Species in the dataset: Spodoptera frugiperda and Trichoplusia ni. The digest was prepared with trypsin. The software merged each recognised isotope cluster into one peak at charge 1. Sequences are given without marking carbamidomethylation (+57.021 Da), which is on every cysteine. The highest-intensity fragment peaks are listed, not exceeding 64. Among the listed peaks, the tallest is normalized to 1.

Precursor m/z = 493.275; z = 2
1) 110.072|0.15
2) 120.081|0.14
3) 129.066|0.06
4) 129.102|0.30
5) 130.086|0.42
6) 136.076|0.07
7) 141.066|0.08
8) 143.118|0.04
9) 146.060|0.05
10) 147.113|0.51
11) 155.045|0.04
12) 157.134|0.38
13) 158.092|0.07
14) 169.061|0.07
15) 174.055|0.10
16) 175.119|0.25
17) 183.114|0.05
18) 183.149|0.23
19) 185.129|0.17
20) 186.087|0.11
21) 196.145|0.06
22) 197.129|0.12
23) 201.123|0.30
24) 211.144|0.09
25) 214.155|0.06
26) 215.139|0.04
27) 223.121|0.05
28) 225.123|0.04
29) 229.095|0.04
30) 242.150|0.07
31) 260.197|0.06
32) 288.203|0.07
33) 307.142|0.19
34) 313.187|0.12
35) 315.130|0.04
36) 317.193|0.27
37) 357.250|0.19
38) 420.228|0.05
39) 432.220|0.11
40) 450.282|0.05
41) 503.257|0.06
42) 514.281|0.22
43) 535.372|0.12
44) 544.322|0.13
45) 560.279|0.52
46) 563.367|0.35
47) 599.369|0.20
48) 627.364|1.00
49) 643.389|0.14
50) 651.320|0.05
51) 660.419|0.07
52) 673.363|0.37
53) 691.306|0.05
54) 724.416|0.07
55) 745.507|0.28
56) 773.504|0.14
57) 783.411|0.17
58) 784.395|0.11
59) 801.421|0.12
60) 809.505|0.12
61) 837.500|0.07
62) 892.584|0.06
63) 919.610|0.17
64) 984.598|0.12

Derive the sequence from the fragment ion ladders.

Given a precursor m/z of 493.275 and a charge of 2+, the neutral mass equals 984.535 Da.

y fragments, read from the C-terminus, starting with one water and one proton (19.018):
y1 175.119: +156.101 = R
y3 317.193: +142.074 = a mass that would fit A + A
y4 432.220: +115.027 = D
y5 503.257: +71.037 = A
y6 560.279: +57.022 = G
y7 673.363: +113.084 = L/I
y8 801.421: +128.058 = Q
From: last y ion; to: whole peptide (MH+); difference: 184.12 = a gap (could be A + L/I, in either order)

b series read N-terminus first; origin at a proton (1.007):
b2 185.129: +184.122 = a gap (could be A + L/I, in either order)
b3 313.187: +128.058 = Q

Reading, N- to C-terminus: [gap 184.122]QLGAD[gap 142.074]R (unresolved stretches are given as masses). Any L could be I.

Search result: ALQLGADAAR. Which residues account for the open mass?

Gap 184.122 -> AL (184.121)
Gap 142.074 -> AA (142.074)
Peptide mass: 984.535 Da (calculated).

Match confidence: secure
Peak labels: 560.279 (y6); 157.134 (a2); 673.363 (y7); 317.193 (y3); 175.119 (y1); 783.411 (y8-H2O); 185.129 (b2); 313.187 (b3); 801.421 (y8); 784.395 (y8-NH3); 432.220 (y4); 242.150 (int. LGA); 158.092 (y1-NH3); 503.257 (y5); 315.130 (int. GADA)